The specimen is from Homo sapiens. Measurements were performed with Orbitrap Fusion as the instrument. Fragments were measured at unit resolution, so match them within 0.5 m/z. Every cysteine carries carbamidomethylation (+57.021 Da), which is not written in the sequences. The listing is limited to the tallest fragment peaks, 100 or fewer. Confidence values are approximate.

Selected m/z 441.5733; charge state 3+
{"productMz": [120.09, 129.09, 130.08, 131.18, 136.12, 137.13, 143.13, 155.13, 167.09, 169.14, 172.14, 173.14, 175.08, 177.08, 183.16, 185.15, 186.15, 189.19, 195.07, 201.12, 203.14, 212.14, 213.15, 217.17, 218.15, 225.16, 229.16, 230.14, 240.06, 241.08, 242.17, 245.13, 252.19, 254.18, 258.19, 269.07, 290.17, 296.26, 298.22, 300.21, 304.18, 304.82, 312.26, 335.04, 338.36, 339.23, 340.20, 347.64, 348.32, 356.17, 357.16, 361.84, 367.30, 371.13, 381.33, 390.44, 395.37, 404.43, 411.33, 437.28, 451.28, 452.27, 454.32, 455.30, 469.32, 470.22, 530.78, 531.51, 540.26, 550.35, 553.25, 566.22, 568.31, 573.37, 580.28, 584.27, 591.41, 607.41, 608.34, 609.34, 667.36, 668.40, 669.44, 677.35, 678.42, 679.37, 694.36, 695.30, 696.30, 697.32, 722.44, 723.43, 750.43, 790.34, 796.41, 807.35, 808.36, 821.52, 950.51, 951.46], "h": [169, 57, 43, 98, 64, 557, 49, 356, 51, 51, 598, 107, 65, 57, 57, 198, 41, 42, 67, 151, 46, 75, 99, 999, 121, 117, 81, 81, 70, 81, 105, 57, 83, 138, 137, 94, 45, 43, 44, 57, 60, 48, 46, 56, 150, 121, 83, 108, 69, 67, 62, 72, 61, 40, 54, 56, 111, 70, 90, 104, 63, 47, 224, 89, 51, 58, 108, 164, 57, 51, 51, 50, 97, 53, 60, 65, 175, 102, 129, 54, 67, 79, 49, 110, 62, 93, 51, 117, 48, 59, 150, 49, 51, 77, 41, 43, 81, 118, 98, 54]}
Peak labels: 155.13 is y1, 254.18 is y2, 367.30 is y3, 454.32 is y4, 591.41 is y5, 296.26 is y5(2+), 722.44 is y6, 361.84 is y6(2+), 821.52 is y7, 411.33 is y7(2+), 950.51 is y8, 245.13 is b2, 137.13 is y1-H2O, 437.28 is y4-NH3, 356.17 is b3-NH3, 217.17 is a2, 455.30 is y4+i, 723.43 is y6+i, 951.46 is y8+i
Call: MIQEVMHSLVK(+8)
Estimated probability: 0.99
Calculated mass: 1321.6978 Da; Precursor mass error: +0.2 ppm; Intensity explained: 34%; Cleavages seen: 9 of 10; Protein match: Exocyst complex component 2 (EXOC2, Q96KP1); Protein's organism: Homo sapiens; Neutral mass: 1321.698 Da